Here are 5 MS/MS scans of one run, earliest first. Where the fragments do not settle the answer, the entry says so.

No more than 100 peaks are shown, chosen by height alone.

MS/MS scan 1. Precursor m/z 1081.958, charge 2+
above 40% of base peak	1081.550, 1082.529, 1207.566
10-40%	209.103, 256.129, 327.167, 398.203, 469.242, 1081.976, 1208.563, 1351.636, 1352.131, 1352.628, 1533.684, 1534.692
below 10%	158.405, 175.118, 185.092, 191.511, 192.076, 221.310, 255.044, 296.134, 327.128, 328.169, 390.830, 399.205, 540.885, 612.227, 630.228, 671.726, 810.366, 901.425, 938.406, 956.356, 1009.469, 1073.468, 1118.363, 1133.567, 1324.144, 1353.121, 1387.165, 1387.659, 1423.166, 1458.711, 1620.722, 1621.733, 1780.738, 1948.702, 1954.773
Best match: AHSSC(cam)SPGGDPTAGAAWAC(cam)FR
Match confidence: good, 90%
Chemical formula: C90H131N29O30S2; Matched intensity: 44%; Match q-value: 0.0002; From protein: Iron-sulfur cluster assembly factor IBA57, mitochondrial (IBA57, Q5T440); Protein's organism: Homo sapiens
Assignments: [(175.12, "y_1"), (810.37, "y_6"), (1009.47, "y_9"), (1207.57, "y_11"), (1533.68, "y_15"), (1620.72, "y_16"), (1780.74, "y_17"), (209.10, "b_2"), (296.13, "b_3"), (630.23, "b_6"), (956.36, "b_10"), (185.09, "internal SP"), (327.13, "internal PGGD"), (327.17, "internal PTAG"), (398.20, "internal PTAGA"), (469.24, "internal PTAGAA"), (328.17, "internal PTAG+i"), (399.21, "internal PTAGA+i"), (1208.56, "y_11+i"), (1534.69, "y_15+i"), (1621.73, "y_16+i")]

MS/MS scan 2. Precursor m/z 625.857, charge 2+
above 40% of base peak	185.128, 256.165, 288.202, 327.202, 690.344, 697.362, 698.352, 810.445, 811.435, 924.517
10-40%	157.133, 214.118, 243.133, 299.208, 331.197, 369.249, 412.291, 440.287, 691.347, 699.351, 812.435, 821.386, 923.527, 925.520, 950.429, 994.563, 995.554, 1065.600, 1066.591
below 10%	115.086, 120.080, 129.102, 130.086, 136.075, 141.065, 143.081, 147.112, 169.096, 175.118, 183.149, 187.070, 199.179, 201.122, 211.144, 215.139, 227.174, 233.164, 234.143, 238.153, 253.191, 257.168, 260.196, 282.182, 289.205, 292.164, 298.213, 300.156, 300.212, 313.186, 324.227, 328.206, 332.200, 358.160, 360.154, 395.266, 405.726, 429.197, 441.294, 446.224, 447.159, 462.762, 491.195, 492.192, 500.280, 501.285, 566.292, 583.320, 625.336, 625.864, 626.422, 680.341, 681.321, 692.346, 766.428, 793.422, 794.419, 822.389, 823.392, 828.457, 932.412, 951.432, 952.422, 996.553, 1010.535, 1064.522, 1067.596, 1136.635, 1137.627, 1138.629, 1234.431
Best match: IAAAILN(-nh3)TPDLR
Match confidence: fair, 75%
Other possibilities: another sequence or form [speculative, 25%]
Assignments: [(175.12, "y_1"), (288.20, "y_2"), (500.28, "y_4"), (698.35, "y_6"), (811.44, "y_7"), (924.52, "y_8"), (462.76, "y_8(2+)"), (995.55, "y_9"), (1066.59, "y_10"), (1137.63, "y_11"), (185.13, "b_2"), (256.17, "b_3"), (327.20, "b_4"), (440.29, "b_5"), (583.32, "y_5-H2O"), (680.34, "y_6-H2O"), (681.32, "y_6-NH3"), (793.42, "y_7-H2O"), (238.15, "b_3-H2O"), (157.13, "a_2"), (299.21, "a_4"), (412.29, "a_5"), (115.09, "internal AA-CO"), (143.08, "internal AA"), (199.18, "internal IL-CO"), (214.12, "internal AAA"), (227.17, "internal IL"), (298.21, "internal AIL"), (369.25, "internal AAIL"), (257.17, "b_3+i"), (289.21, "y_2+i"), (300.21, "a_4+i"), (328.21, "b_4+i"), (441.29, "b_5+i"), (501.29, "y_4+i"), (699.35, "y_6+i"), (812.44, "y_7+i"), (925.52, "y_8+i"), (996.55, "y_9+i"), (1067.60, "y_10+i"), (1138.63, "y_11+i")]

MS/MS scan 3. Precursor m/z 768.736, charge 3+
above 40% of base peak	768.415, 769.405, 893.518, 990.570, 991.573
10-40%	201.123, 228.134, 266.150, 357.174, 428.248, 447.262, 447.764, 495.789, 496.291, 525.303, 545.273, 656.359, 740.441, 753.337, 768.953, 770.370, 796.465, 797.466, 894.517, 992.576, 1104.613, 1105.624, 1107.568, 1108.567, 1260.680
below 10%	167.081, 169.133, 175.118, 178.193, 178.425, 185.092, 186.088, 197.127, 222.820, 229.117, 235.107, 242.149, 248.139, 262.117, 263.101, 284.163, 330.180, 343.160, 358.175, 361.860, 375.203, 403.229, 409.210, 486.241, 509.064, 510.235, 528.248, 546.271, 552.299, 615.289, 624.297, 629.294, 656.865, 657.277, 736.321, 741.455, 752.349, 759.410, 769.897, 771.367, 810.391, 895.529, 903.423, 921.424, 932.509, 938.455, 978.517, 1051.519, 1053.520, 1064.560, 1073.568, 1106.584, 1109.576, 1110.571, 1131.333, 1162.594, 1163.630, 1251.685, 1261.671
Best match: LNEQEGVPSVFNPPPSRPLQV
Match confidence: good, 90%
Chemical formula: C103H162N28O32; Matched intensity: 52%; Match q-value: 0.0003; From protein: FAS-associated factor 2 (FAF2, Q96CS3); Protein's organism: Homo sapiens
Assignments: [(796.47, "y_7"), (893.52, "y_8"), (447.26, "y_8(2+)"), (990.57, "y_9"), (495.79, "y_9(2+)"), (1104.61, "y_10"), (1251.69, "y_11"), (228.13, "b_2"), (357.17, "b_3"), (770.37, "b_7"), (1053.52, "b_10"), (229.12, "y_2-NH3"), (759.41, "y_14-NH3(2+)"), (752.35, "b_7-H2O"), (753.34, "b_7-NH3"), (167.08, "internal PS-H2O"), (169.13, "internal VP-CO"), (185.09, "internal PS"), (197.13, "internal VP"), (242.15, "internal LQ"), (262.12, "internal FN"), (545.27, "internal PSVFN"), (358.18, "b_3+i"), (447.76, "y_8(2+)+i"), (496.29, "y_9(2+)+i"), (546.27, "internal PSVFN+i"), (771.37, "b_7+i"), (797.47, "y_7+i"), (894.52, "y_8+i"), (895.53, "y_8+2i"), (991.57, "y_9+i"), (992.58, "y_9+2i"), (1105.62, "y_10+i")]

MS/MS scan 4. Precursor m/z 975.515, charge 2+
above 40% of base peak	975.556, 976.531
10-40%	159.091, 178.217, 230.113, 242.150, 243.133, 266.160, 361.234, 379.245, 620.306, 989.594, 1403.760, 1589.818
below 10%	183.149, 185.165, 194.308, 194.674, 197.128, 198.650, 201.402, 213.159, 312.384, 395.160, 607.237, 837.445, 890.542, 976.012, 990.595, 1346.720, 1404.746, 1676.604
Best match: HKIPVMALVGNDAGWTQI
Match confidence: good, 90%
Chemical formula: C88H140N24O24S; Matched intensity: 37%; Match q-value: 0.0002; From protein: 2-hydroxyacyl-CoA lyase 2 (ILVBL, A1L0T0); Protein's organism: Homo sapiens
Assignments: [(266.16, "b_2"), (379.25, "b_3"), (989.59, "b_9"), (1346.72, "b_13"), (1589.82, "b_15"), (242.15, "y_2-H2O"), (243.13, "y_2-NH3"), (361.23, "b_3-H2O"), (185.17, "internal LV-CO"), (197.13, "internal PV"), (213.16, "internal LV"), (230.11, "internal TQ"), (159.09, "imm(W)"), (990.60, "b_9+i")]

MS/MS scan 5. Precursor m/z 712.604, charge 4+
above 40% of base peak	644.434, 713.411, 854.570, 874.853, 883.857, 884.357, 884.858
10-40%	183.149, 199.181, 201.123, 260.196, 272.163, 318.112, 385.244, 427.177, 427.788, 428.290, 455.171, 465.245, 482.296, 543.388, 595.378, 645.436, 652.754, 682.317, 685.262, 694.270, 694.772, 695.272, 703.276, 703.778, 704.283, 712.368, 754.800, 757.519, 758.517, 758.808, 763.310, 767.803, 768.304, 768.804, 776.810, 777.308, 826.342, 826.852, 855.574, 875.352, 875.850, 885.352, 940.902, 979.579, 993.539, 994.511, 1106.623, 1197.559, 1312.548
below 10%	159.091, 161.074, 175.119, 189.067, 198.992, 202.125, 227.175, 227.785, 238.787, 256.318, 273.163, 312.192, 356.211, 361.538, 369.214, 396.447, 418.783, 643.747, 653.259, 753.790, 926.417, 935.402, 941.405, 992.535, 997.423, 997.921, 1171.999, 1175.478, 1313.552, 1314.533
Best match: EGMHPNQEDHETFVDINPLTGIILK
Match confidence: firm, 99%
Chemical formula: C125H195N33O41S; Matched intensity: 68%; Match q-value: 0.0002; From protein: Lysosome membrane protein 2 (SCARB2, Q14108); Protein's organism: Homo sapiens
Assignments: [(260.20, "y_2"), (543.39, "y_5"), (644.43, "y_6"), (757.52, "y_7"), (854.57, "y_8"), (427.79, "y_8(2+)"), (318.11, "b_3"), (455.17, "b_4"), (652.75, "b_11(2+)"), (703.28, "b_12(2+)"), (776.81, "b_13(2+)"), (826.34, "b_14(2+)"), (883.86, "b_15(2+)"), (997.42, "b_17(2+)"), (418.78, "y_8-H2O(2+)"), (643.75, "b_11-H2O(2+)"), (694.27, "b_12-H2O(2+)"), (767.80, "b_13-H2O(2+)"), (874.85, "b_15-H2O(2+)"), (427.18, "a_4"), (199.18, "internal II-CO"), (227.18, "internal II"), (272.16, "internal LTG"), (312.19, "internal PLT"), (369.21, "internal PLTG"), (385.24, "internal LTGI"), (482.30, "internal PLTGI"), (595.38, "internal PLTGII"), (428.29, "y_8(2+)+i"), (645.44, "y_6+i"), (653.26, "b_11(2+)+i"), (694.77, "b_12-H2O(2+)+i"), (695.27, "b_12-H2O(2+)+2i"), (703.78, "b_12(2+)+i"), (704.28, "b_12(2+)+2i"), (758.52, "y_7+i"), (768.30, "b_13-H2O(2+)+i"), (768.80, "b_13-H2O(2+)+2i"), (777.31, "b_13(2+)+i"), (855.57, "y_8+i"), (875.35, "b_15-H2O(2+)+i"), (875.85, "b_15-H2O(2+)+2i"), (884.36, "b_15(2+)+i"), (884.86, "b_15(2+)+2i"), (885.35, "b_15(2+)+3i"), (997.92, "b_17(2+)+i")]

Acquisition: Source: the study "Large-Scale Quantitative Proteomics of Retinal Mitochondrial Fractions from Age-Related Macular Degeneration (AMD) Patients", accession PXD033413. The sample was sourced from Homo sapiens. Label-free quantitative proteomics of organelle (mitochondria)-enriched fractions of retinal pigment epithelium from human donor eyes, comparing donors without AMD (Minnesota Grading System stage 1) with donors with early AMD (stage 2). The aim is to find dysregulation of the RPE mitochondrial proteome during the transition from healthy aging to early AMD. Sample details: material: retinal pigment epithelium, organelle-enriched fraction; clinical group: early AMD (Minnesota Grading System stage 2). Proteins were cut into peptides with trypsin. Spectra were acquired on Orbitrap Fusion Lumos.